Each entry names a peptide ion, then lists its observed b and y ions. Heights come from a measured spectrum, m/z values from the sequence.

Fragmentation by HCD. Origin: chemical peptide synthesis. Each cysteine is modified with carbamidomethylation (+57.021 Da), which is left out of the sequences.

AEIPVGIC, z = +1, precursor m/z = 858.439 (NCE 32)
mz:179.05 int:44 [y1]
mz:201.09 int:17 [b2]
mz:292.13 int:9 [y2]
mz:314.17 int:10 [b3]
mz:349.15 int:17 [y3]
mz:411.22 int:9 [b4]
mz:448.22 int:6 [y4]
mz:510.29 int:1 [b5]
mz:545.28 int:100 [y5]
mz:567.31 int:23 [b6]
mz:658.36 int:9 [y6]
mz:680.40 int:6 [b7]

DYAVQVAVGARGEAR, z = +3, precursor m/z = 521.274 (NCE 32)
mz:175.12 int:6 [y1]
mz:246.16 int:16 [y2]
mz:279.10 int:32 [b2]
mz:350.13 int:23 [b3]
mz:358.69 int:3 [y7++]
mz:408.23 int:2 [y8++]
mz:432.22 int:1 [y4]
mz:443.75 int:13 [y9++]
mz:449.20 int:2 [b4]
mz:493.28 int:28 [y10++]
mz:557.31 int:85 [y11++]
mz:606.84 int:66 [y12++]
mz:642.36 int:100 [y13++]
mz:659.36 int:1 [y6]
mz:694.35 int:2 [b14++]

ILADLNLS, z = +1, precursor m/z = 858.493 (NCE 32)
mz:219.13 int:3 [y2]
mz:227.18 int:62 [b2]
mz:298.21 int:15 [b3]
mz:333.18 int:3 [y3]
mz:413.24 int:100 [b4]
mz:526.32 int:16 [b5]
mz:640.37 int:45 [b6]
mz:753.45 int:24 [b7]